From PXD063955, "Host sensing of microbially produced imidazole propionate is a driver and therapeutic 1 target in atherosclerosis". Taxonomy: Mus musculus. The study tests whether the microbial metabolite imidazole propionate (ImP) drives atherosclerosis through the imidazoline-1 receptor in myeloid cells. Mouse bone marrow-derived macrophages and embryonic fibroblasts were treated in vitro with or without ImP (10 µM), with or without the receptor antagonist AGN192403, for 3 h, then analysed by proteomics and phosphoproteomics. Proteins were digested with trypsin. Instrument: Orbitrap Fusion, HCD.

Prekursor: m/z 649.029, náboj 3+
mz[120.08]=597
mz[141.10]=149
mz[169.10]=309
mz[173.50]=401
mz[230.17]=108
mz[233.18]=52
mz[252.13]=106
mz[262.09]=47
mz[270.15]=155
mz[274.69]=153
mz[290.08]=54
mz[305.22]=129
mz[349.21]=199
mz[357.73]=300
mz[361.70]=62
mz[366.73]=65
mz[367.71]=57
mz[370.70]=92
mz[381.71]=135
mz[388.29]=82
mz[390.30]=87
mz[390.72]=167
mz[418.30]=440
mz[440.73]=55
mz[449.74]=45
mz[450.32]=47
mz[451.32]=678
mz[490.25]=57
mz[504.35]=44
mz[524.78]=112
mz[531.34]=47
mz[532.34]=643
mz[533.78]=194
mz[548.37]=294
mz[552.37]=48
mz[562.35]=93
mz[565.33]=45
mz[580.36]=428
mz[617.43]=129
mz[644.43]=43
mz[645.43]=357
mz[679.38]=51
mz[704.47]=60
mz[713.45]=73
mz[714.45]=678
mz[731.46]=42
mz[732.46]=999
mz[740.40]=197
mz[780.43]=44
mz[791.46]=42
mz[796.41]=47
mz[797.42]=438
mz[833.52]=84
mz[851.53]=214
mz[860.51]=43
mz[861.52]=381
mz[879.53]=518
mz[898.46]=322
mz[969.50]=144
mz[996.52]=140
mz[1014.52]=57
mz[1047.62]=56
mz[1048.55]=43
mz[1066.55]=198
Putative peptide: [+304.2071]-LNISFPATGC[+57.0215]Q[+0.9840]K[+304.2071] (confidence 0.99)
Mods: a TMTpro tag on the N-terminus, carbamidomethylation on C10, deamidation on Q11 and a TMTpro tag on K12 | Formula: C74[13C]14H143N17[15N]4O25S | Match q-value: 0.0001 | Protein match: Small ribosomal subunit protein eS6 (Rps6, P62754) | Neutral mass: 1944.065 Da
Assignments: b4+ = 732.46, y1+ = 451.32, b4-H2O+ = 714.45, b2+ = 532.34, immonium F = 120.08, b5+ = 879.53, b1+ = 418.30, y4+ = 797.42, y2+ = 580.36, b5-H2O+ = 861.52, b3+ = 645.43, y5+ = 898.46, int(PA) = 169.10, a5+ = 851.53, y7+ = 1066.55, y3+ = 740.40, y7++ = 533.78, int(PAT) = 270.15, int(PA-CO) = 141.10, y6+ = 969.50, cleaved tag = 305.22, a3+ = 617.43, y7-H2O++ = 524.78, int(PAT-H2O) = 252.13, y2-H2O+ = 562.35, y3++ = 370.70, a1+ = 390.30, a4+ = 704.47, b7+ = 1047.62, y5-H2O++ = 440.73, int(C[+57.0215]Q[+0.9840]) = 290.08, int(C[+57.0215]Q[+0.9840]-CO) = 262.09, y5++ = 449.74, a2+ = 504.35, y7-H2O+ = 1048.55